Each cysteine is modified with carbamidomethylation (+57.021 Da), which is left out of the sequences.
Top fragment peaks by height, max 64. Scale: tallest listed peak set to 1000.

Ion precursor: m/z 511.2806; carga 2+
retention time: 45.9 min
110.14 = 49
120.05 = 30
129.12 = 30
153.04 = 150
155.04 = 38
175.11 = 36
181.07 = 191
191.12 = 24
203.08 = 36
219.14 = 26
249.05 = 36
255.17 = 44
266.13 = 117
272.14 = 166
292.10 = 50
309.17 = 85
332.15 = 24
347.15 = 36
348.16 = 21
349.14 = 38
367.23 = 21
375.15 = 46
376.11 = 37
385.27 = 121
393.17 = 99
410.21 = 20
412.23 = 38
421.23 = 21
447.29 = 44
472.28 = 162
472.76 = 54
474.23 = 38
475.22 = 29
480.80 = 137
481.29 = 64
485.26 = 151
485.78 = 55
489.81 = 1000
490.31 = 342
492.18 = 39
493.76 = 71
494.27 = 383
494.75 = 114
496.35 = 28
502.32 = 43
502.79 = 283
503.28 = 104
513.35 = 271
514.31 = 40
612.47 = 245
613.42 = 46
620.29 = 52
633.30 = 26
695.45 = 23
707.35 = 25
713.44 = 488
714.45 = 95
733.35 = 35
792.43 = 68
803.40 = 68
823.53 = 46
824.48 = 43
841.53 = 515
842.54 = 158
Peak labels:
ion	m/z
y1	175.11
y2	272.14
y3	385.27
y4	513.35
y5	612.47
y6	713.44
y7	841.53
y7^2+	421.23
b1	181.07
b2	309.17
b3	410.21
y3-18	367.23
y4-17	496.35
y6-18	695.45
y7-18	823.53
b2-17	292.10
b3-17	393.17
b4-17	492.18
b5-17	620.29
b6-17	733.35
a1	153.04
a4	481.29
p-18^2+	502.32
immonium H	110.14
y4 13C	514.31
y5 13C	613.42
y6 13C	714.45
y7 13C	842.54
Top candidate: [+43.0058]-HQTVQLPR (0.85); alternatively none of these (0.15)
Mods: carbamylation on the N-terminus | Elemental formula: C43H72N16O13 | Mass error: +0.2 ppm | Bond coverage: 7 of 7 | Measured neutral mass: 1020.547 Da | Residues the ladder does not order: none

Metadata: Sample: Homo sapiens. Cleavage enzyme: trypsin. Note that the data were acquired on Orbitrap Fusion Lumos with HCD fragmentation. The fragment scans are low resolution (about ±0.5 m/z).